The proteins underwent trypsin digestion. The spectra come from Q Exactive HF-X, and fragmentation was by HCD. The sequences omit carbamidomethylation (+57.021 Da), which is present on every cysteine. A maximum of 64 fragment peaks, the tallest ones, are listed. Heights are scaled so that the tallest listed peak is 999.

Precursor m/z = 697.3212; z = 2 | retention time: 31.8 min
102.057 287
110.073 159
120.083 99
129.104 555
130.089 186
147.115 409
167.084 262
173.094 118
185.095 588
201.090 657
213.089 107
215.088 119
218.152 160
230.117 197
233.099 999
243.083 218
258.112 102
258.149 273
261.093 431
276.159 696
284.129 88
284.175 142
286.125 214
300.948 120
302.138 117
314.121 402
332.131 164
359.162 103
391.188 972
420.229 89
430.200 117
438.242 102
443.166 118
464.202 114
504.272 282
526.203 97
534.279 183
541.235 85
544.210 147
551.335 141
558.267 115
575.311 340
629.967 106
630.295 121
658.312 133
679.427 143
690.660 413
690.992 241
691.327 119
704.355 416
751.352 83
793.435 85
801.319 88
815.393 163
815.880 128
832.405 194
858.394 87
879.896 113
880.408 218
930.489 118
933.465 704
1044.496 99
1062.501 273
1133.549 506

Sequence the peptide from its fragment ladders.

The precursor's neutral mass is 1392.628 Da, given m/z 697.3212 and charge 2+.

With water plus a proton (19.018) as the starting point, the y ladder from the C-terminus reads:
y1 147.115: +128.097 = K
y2 276.159: +129.044 = E
y3 391.188: +115.029 = a gap consistent with D
y4 504.272: +113.084 = L/I
y5 575.311: +71.039 = A
y6 704.355: +129.044 = E
y8 933.465: +229.110 = a gap that could be Q + T
y9 1062.501: +129.036 = E
y10 1133.549: +71.048 = A
Gap between the last y ion and the whole peptide (MH+): 260.09 = a gap that could be E + M

The b ladder begins at 1.007 (a proton) and is read from the N-terminus:
b2 261.093: +260.086 = a gap that could be E + M
b3 332.131: +71.038 = A

Partial sequence: <gap 260.086>AE<gap 229.110>EAL<gap 115.029>EK. Each L may be isoleucine.

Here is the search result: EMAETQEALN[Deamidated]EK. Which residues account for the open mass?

Gap 260.086 -> EM (260.083)
Gap 229.110 -> TQ (229.106)
Gap 115.029 -> N[Deamidated] (115.027)
Its calculated mass is 1392.608 Da, and the precursor gives 1392.628.

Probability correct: 99%
Fragment assignments:
a2: 233.099
y3: 391.188
y8: 933.465
y2: 276.159
internal AE: 201.090
y1-H2O: 129.104
y10: 1133.549
b2: 261.093
y6: 704.355
y1: 147.115
b3-H2O: 314.121
y5: 575.311
a1: 102.057
y4: 504.272
y2-H2O: 258.149
y9: 1062.501
b2-H2O: 243.083
internal TQ: 230.117
y1-NH3: 130.089
b3: 332.131
y7-NH3: 815.393
b5-H2O: 544.210
internal AE-CO: 173.094
b4-H2O: 443.166
internal AETQ: 430.200
internal AET: 302.138
y10-H2O++: 558.267
internal ETQ: 359.162
internal QE: 258.112
y9-H2O: 1044.496
b7-H2O: 801.319
internal AET-H2O: 284.129